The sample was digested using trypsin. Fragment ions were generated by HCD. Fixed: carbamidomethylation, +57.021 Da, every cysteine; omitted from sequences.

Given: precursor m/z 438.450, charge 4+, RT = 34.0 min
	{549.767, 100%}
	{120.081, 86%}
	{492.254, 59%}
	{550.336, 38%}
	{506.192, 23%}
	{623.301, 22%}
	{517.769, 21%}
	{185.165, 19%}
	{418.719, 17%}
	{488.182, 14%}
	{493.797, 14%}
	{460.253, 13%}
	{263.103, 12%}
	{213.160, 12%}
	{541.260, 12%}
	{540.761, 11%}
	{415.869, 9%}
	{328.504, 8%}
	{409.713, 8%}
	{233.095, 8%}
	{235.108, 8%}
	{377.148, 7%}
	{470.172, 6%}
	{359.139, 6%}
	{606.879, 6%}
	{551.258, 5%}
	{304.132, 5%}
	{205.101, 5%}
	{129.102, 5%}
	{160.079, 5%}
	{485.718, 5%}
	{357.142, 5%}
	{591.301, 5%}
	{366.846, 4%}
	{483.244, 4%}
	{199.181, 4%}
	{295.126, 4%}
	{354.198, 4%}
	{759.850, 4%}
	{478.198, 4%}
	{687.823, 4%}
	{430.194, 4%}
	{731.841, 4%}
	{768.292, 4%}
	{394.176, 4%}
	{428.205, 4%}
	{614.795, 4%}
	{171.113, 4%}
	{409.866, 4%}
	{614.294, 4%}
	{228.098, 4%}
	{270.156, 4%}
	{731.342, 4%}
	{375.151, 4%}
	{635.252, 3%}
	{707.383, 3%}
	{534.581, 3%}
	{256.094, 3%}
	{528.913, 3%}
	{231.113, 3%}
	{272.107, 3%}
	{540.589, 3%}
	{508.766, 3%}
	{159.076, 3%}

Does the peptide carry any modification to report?
Yes - oxidation on M11.

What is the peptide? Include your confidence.
MTGSEFDFEEM[Oxidation]KRK (confidence 99%)

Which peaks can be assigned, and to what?
707.383 y5, 354.198 y5(2+), 418.719 y6(2+), 492.254 y7(2+), 328.504 y7(3+), 549.767 y8(2+), 366.846 y8(3+), 623.301 y9(2+), 415.869 y9(3+), 687.823 y10(2+), 731.342 y11(2+), 759.850 y12(2+), 540.589 y13(3+), 233.095 b2, 377.148 b4, 506.192 b5, 768.292 b7, 129.102 y1-H2O, 409.713 y6-H2O(2+), 460.253 y7-CH4SO(2+), 483.244 y7-H2O(2+), 517.769 y8-CH4SO(2+), 540.761 y8-H2O(2+), 591.301 y9-CH4SO(2+), 614.294 y9-H2O(2+), 272.107 b3-H2O, 359.139 b4-H2O, 488.182 b5-H2O, 635.252 b6-H2O, 205.101 a2, 478.198 a5, 159.076 TG internal, 235.108 FD-CO internal, 263.103 FD internal, 375.151 TGSE internal, 120.081 imm. F, 541.260 y8-H2O(2+)+i, 614.795 y9-H2O(2+)+i, 731.841 y11(2+)+i

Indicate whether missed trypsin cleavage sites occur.
Yes: after K12 and R13 (2 in all).

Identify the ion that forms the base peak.
Peak at m/z 549.767, assigned y8(2+): the last 8 residues (DFEEMKRK), charge 2+.

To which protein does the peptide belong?
Rab GDP dissociation inhibitor beta (GDI2, P50395), residues 424 to 437.